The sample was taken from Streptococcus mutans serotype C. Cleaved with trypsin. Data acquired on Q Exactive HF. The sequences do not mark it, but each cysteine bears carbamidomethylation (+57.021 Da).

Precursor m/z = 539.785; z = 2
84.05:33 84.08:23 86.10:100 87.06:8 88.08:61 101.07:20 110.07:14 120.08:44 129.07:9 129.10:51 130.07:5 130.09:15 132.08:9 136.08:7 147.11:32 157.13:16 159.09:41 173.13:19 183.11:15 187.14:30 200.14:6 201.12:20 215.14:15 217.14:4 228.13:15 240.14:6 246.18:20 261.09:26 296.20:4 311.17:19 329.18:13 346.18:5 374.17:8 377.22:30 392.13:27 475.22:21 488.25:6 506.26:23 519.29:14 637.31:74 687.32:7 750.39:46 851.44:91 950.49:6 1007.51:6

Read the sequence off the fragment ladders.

A neutral mass of 1077.555 Da follows from the precursor at m/z 539.785 with charge 2+.

y series, read from the C-terminus, beginning at water plus a proton (19.018):
y1 147.11: +128.09 = K
y2 246.18: +99.07 = V
y3 377.22: +131.04 = M
y4 506.26: +129.04 = E
y5 637.31: +131.05 = M
y6 750.39: +113.08 = L/I
y7 851.44: +101.05 = T
From: last y ion; to: whole peptide (MH+); difference: 227.12 = a gap that may be A + R, or L/I + N, or Q + V (this step gives no order)

b series from the N-terminal end, starting value H+ (1.007):
b 129.07: +128.06 = a gap that may be Q, or A + G (this step gives no order)
b 228.13: +99.06 = V
b 329.18: +101.05 = T

Partial sequence: [128.06]VTLMEMVK. L = Leu or Ile.

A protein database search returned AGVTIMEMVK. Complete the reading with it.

128.06 = AG (calculated 128.059)
The peptide's calculated mass is 1077.556 Da.

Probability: 99%
Peak identities: 86.10 is imm(L/I); 851.44 is y7; 637.31 is y5; 129.10 is y1-H2O; 750.39 is y6; 84.05 is imm(E-H2O); 147.11 is y1; 187.14 is internal TI-CO; 377.22 is y3; 392.13 is internal MEM; 261.09 is internal ME; 506.26 is y4; 84.08 is imm(K-NH3); 475.22 is internal TIME; 101.07 is a2; 246.18 is y2; 201.12 is internal VT; 311.17 is b4-H2O; 173.13 is internal VT-CO; 130.09 is y1-NH3; 228.13 is b3; 183.11 is internal VT-H2O; 215.14 is internal TI; 329.18 is b4; 129.07 is b2; 374.17 is internal IME; 200.14 is a3; 488.25 is y4-H2O; 346.18 is internal TIM